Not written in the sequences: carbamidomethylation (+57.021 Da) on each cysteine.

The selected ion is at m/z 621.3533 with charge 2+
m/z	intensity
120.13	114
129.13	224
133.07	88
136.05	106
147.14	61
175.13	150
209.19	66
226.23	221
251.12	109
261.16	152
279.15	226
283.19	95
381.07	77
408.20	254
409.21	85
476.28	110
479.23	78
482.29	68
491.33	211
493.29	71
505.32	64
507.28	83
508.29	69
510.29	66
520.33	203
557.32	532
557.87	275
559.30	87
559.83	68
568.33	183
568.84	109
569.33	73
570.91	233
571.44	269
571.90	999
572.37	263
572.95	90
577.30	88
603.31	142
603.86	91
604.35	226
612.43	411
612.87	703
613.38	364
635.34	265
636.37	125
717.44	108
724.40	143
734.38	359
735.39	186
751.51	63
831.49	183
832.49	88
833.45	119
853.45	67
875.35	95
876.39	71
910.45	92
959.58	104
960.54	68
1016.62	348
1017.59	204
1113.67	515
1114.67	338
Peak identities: [(175.13, "y1"), (491.33, "y4"), (604.35, "y5"), (717.44, "y6"), (831.49, "y7"), (959.58, "y8"), (1016.62, "y9"), (1113.67, "y10"), (557.32, "y10^2"), (226.23, "b2"), (283.19, "b3"), (751.51, "b7"), (209.19, "b2-NH3"), (507.28, "b5-H2O"), (612.43, "prec-H2O^2"), (832.49, "y7 isotope"), (960.54, "y8 isotope"), (1017.59, "y9 isotope"), (1114.67, "y10 isotope")]
Putative peptide: KPGQNLISTQR
Posterior probability: 99%
Mods: none | Formula: C52H92N18O17 | Precursor mass error: +2.6 ppm | Share of listed intensity explained: 34% | Bonds covered: 8 of 10 | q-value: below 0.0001 | From protein: Chorismate synthase (aroC, A9A230) | Location: 50-60 | Species: Nitrosopumilus maritimus | Order taken from the database: S8-Q10

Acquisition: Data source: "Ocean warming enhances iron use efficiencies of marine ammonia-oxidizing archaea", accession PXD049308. Species of origin: Nitrosopumilus maritimus SCM1. Conditions of this sample: strain: SCM1; material: whole cells; medium: trace metal clean medium with 1 mM ammonia. The proteins underwent trypsin digestion. The spectra were recorded on Orbitrap Fusion. Low-resolution MS/MS; allow 0.5 m/z on fragment masses.